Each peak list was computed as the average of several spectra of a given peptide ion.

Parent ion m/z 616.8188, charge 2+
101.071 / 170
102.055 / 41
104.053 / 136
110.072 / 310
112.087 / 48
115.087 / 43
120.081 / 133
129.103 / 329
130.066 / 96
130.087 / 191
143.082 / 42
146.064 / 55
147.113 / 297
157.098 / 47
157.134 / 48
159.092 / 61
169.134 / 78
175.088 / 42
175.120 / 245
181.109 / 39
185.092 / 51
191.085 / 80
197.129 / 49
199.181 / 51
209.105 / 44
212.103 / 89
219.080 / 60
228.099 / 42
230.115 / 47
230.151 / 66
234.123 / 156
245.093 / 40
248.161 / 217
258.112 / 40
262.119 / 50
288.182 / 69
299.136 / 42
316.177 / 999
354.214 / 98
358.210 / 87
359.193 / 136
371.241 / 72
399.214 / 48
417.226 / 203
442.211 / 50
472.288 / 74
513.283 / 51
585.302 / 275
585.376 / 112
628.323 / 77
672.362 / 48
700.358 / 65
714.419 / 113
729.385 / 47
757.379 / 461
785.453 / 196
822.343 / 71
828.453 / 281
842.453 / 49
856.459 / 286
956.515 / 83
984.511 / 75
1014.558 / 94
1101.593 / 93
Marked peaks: 175.12 (y1 +R), 371.24 (y3 +PV), 472.29 (y4 +T), 585.38 (y5 +I), 714.42 (y6 +E), 785.45 (y7 +A), 1014.56 (y10 +GTA), 1101.59 (y11 +S), 219.08 (b2 +MS), 354.21 (y3-NH3), 191.09 (a2), 212.10 (int. GTA-H2O), 230.12 (int. GTA), 102.06 (imm E), 104.05 (imm M), 112.09 (imm R-NH3)
Candidate sequences: {"MSGTAAEITPVR": "99%"}
Mods: none
Calculated monoisotopic mass: 1231.6231 Da
Explained intensity: 20%
Bonds covered: 8 of 11
Source protein: Branched-chain-amino-acid aminotransferase (ilvE, P0AB80)
Organism: Escherichia coli

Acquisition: The sample under study is from Escherichia coli. Dissociation method: HCD.